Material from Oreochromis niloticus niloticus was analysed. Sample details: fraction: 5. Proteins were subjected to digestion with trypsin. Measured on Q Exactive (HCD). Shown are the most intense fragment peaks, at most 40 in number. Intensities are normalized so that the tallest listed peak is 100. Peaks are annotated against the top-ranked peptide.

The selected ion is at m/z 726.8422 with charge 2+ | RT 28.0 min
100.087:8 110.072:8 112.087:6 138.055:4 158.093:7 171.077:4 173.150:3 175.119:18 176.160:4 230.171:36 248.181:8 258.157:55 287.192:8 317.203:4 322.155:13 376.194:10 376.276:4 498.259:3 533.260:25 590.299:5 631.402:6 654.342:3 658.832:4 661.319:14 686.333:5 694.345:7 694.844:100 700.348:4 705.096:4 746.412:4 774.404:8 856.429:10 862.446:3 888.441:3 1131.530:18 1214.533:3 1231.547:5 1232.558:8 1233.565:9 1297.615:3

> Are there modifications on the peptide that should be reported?
Yes. To report: a TMT 6/10/11-plex tag on the N-terminus and oxidation on M9.

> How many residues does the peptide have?
10 amino acid residues.

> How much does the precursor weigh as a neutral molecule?
1451.670 Da; that is (m/z − 1.00728) times 2.

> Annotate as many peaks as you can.
y1 +R 175.12; y2 +M(+15.99) 322.16; b1 +(+229.16)-G 287.19; b3 +MD 533.26; b4 +Q 661.32; b5 +I 774.40; b6 +N 888.44; b8 +QD 1131.53; y1-NH3 158.09; y2-CH4SO 258.16; y7-CH4SO 856.43; a5 746.41; p-CH4SO^2 694.84; imm R-NH3 112.09; tag ion 230.17

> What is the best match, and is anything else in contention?
(+229.16)-GMDQINQDM(+15.99)R
Confidence in the match: 0.99

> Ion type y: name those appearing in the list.
y1 and y2.